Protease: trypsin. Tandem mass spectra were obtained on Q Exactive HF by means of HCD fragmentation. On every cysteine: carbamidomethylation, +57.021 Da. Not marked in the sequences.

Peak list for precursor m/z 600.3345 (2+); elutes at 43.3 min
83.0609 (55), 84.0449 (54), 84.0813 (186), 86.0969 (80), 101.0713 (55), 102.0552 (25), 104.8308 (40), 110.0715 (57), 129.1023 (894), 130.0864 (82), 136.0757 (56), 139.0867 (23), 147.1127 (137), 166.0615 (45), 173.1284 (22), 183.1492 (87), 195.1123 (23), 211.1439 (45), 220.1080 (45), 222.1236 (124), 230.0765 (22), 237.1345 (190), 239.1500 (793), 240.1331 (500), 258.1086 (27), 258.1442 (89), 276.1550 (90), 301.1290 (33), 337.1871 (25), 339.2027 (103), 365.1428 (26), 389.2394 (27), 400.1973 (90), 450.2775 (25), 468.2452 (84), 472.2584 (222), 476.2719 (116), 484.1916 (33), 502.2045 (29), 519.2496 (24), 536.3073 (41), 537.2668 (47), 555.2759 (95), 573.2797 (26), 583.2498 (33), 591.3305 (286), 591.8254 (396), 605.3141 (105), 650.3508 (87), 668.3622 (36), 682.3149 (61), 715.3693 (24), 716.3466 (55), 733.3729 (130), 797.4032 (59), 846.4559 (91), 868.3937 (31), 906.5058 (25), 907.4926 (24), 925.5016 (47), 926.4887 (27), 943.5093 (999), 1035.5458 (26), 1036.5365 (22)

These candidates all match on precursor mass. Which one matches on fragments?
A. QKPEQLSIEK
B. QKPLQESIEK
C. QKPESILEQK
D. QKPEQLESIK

B
Per candidate, the matched b and y ions number 8 for A, 10 for B, 6 for C and 6 for D.

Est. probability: 0.99
Peaks accounted for: 147.1127 -> y_1; 276.1550 -> y_2; 389.2394 -> y_3; 476.2719 -> y_4; 605.3141 -> y_5; 733.3729 -> y_6; 846.4559 -> y_7; 943.5093 -> y_8; 472.2584 -> y_8++; 536.3073 -> y_9++; 129.1023 -> y_1-H2O; 130.0864 -> y_1-NH3; 258.1442 -> y_2-H2O; 716.3466 -> y_6-NH3; 925.5016 -> y_8-H2O; 926.4887 -> y_8-NH3; 239.1500 -> b_2-H2O; 240.1331 -> b_2-NH3; 337.1871 -> b_3-NH3; 906.5058 -> b_8-H2O; 907.4926 -> b_8-NH3; 1035.5458 -> b_9-H2O; 1036.5365 -> b_9-NH3; 101.0713 -> a_1; 591.3305 -> precursor-H2O++; 591.8254 -> precursor-NH3++; 183.1492 -> int(PL-CO); 211.1439 -> int(PL); 258.1086 -> int(QE); 339.2027 -> int(PLQ); 468.2452 -> int(PLQE); 555.2759 -> int(PLQES); 668.3622 -> int(PLQESI); 84.0449 -> imm E-H2O; 84.0813 -> imm K-NH3; 86.0969 -> imm L/I; 102.0552 -> imm E